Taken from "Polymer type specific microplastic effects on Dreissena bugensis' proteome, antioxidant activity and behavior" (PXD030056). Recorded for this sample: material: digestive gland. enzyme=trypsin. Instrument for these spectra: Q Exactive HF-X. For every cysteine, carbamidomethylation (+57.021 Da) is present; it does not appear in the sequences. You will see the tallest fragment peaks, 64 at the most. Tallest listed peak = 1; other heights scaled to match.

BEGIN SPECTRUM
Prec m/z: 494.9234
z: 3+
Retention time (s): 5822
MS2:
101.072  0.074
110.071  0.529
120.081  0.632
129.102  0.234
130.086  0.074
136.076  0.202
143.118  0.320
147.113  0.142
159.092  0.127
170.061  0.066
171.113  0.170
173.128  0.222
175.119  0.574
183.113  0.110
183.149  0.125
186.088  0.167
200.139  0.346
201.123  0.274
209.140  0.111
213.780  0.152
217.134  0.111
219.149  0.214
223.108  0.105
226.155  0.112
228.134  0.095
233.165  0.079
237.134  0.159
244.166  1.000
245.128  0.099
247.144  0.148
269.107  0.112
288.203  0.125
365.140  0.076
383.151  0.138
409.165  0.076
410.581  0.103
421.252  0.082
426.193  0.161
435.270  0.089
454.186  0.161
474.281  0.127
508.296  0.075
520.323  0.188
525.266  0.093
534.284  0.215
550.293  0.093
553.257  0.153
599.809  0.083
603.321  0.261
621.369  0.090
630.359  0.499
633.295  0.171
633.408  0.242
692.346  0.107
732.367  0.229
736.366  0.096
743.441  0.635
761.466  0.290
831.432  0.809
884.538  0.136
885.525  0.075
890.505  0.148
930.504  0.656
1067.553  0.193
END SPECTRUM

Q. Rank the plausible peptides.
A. VANMHVVEEWLR
Certainty: near certain
Other contenders: none found

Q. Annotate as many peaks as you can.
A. Imm-H = 110.07 | a2+ = 143.12 | Imm-W = 159.09 | b2+ = 171.11 | y1+ = 175.12 | y2+ = 288.20 | internal NMH = 383.15 | internal ANMH = 454.19 | y3+ = 474.28 | y8++ = 534.28 | b5+ = 553.26 | y9++ = 599.81 | y4+ = 603.32 | y11++ = 692.35 | y5+ = 732.37 | y6+ = 831.43 | y7+ = 930.50 | y8+ = 1067.55

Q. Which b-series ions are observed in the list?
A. b2 and b5.

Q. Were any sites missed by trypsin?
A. Missed cleavages: none.